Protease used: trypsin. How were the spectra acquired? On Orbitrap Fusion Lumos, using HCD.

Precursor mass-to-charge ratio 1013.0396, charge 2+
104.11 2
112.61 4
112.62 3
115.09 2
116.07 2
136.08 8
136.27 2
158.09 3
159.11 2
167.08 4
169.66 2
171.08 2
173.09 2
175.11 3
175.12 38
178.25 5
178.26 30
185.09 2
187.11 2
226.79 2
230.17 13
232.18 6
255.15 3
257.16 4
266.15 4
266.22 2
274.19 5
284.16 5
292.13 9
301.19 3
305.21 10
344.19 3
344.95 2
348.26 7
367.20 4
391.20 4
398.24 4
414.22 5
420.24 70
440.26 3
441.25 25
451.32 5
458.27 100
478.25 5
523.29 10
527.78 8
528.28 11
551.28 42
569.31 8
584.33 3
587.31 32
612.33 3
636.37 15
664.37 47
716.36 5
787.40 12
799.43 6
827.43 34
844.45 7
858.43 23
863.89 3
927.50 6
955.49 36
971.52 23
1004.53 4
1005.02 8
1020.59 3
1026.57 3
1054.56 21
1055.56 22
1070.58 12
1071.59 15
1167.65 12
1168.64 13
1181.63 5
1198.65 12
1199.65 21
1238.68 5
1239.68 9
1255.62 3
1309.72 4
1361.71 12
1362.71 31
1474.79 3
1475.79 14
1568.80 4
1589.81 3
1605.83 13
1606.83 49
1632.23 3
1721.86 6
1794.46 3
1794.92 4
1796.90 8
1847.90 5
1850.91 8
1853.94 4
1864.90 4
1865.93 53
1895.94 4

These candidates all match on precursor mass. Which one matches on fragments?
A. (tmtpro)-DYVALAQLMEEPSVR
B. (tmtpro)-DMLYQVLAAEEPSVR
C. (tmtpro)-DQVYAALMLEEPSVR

B, (tmtpro)-DMLYQVLAAEEPSVR. Matched b and y fragment ions: 8 for A, 22 for B and 8 for C.

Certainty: 99%
Fragment annotation: 175.12 y1, 274.19 y2, 458.27 y4, 587.31 y5, 716.36 y6, 787.40 y7, 858.43 y8, 971.52 y9, 1070.58 y10, 1198.65 y11, 1361.71 y12, 1474.79 y13, 1605.83 y14, 420.24 b1, 551.28 b2, 664.37 b3, 827.43 b4, 955.49 b5, 1054.56 b6, 1167.65 b7, 1238.68 b8, 1309.72 b9, 158.09 y1-NH3, 257.16 y2-NH3, 344.19 y3-NH3, 440.26 y4-H2O, 441.25 y4-NH3, 569.31 y5-H2O, 523.29 a2, 636.37 a3, 799.43 a4, 927.50 a5, 1004.53 parent-NH3++, 159.11 int. SV-CO, 167.08 int. PS-H2O, 185.09 int. PS, 187.11 int. SV, 266.15 int. PSV-H2O, 284.16 int. PSV, 292.13 int. YQ, 391.20 int. YQV, 136.08 imm(Y), 305.21 whole tag, 1055.56 b6 isotope, 1071.59 y10 isotope, 1168.64 b7 isotope